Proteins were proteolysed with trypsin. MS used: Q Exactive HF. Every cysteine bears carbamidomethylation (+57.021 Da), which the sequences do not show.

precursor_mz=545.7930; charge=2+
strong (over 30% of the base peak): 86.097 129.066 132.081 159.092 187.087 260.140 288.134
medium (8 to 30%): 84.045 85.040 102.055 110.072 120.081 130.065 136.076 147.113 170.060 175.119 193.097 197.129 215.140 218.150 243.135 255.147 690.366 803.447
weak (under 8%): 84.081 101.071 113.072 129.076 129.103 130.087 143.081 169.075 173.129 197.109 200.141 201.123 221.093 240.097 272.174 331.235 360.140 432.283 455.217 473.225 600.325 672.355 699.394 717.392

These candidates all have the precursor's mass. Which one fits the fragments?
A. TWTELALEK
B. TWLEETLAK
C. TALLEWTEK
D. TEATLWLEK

(B)
Looking at matched b and y ions, we get 3 for A, 7 for B, 1 for C and 1 for D.

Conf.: 99%
Peaks accounted for: y1 +K 147.113, y2 +A 218.150, y3 +L 331.235, y4 +T 432.283, y6 +EE 690.366, y7 +L 803.447, b2 +TW 288.134, y1-H2O 129.103, y1-NH3 130.087, y2-H2O 200.141, y2-NH3 201.123, y6-H2O 672.355, a2 260.140, internal EET 360.140, internal LEET 473.225, imm E-H2O 84.045, imm K-NH3 84.081, imm L/I 86.097, imm E 102.055, imm W 159.092